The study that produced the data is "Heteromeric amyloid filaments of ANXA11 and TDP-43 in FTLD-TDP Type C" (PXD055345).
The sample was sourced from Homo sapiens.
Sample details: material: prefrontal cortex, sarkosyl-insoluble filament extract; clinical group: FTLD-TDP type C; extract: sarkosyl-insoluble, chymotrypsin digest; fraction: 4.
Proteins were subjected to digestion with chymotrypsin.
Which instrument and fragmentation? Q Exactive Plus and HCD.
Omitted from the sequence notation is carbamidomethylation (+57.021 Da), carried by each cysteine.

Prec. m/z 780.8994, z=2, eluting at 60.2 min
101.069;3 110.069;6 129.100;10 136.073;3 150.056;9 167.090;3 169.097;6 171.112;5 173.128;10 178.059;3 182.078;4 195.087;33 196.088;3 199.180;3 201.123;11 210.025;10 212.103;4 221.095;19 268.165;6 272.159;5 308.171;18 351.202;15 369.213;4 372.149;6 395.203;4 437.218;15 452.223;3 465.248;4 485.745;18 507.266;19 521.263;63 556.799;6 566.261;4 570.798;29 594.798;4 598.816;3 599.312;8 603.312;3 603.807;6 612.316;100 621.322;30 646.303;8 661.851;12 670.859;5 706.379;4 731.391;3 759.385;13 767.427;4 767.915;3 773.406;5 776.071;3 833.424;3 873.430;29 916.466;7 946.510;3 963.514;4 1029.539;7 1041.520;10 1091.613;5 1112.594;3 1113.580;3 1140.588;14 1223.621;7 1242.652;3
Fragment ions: {"612.316": "b13-H2O(2+)", "521.263": "b11(2+)", "195.087": "b2", "621.322": "b13(2+)", "570.798": "b12(2+)", "873.430": "b9", "221.095": "y2", "485.745": "b10(2+)", "308.171": "b3", "437.218": "b9(2+)", "1140.588": "b12", "759.385": "b8", "661.851": "b14-H2O(2+)", "201.123": "int(IS)", "1041.520": "b11", "173.128": "int(IS-CO)", "150.056": "y1", "646.303": "b7", "1223.621": "b13-H2O", "268.165": "int(PAV)", "110.069": "immonium H", "169.097": "int(PA)", "670.859": "b14(2+)", "272.159": "int(AVT)", "171.112": "int(AV)", "706.379": "b15(2+)", "212.103": "int(NP)", "395.203": "b4", "369.213": "int(PAVT)", "452.223": "b5", "167.090": "a2", "1112.594": "a12", "731.391": "a8"}
Peptide call: GHISGGHINPAVTVAM 0.99
Modified residues: none
Bonds covered: 13 of 15
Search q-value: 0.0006
Source protein: Aquaporin-4 (AQP4, P55087)
Position in protein: 89-104
Protein's organism: Homo sapiens
Neutral mass: 1559.784 Da
Cleavage: one end was not made by the enzyme
Stretches of unproven order: G1-H2, G6-H7